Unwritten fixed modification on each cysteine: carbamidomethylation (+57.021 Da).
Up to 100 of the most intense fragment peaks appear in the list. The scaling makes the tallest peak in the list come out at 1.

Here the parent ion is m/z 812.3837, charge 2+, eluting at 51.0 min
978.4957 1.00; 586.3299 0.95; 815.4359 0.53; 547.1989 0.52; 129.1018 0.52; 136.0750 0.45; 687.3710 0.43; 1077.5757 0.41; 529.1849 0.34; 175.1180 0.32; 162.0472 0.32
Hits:
1. (ac)-STSNDVYQTPLNSR (fairly high, 90%)
Modifications: acetylation on the N-terminus
Mass error: -0.5 ppm
Backbone bonds with an ion: 6 of 13
Organism: Aspergillus brasiliensis
Observed mass: 1622.753 Da
Stretches of unproven order: S1-D5, P10-S13
Labelled peaks: 978.4957: y8; 586.3299: y5; 815.4359: y7; 547.1989: b5; 136.0750: imm. Y; 687.3710: y6; 1077.5757: y9; 529.1849: b5-H2O; 175.1180: y1

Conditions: Sample organism: Aspergillus brasiliensis CBS 101740. Experimental condition: strain: CBS 101740; material: conidia; treatment: untreated control; dose: 0 J/cm2. Digestion of the proteins employed trypsin. What were the spectra measured on? Q Exactive HF.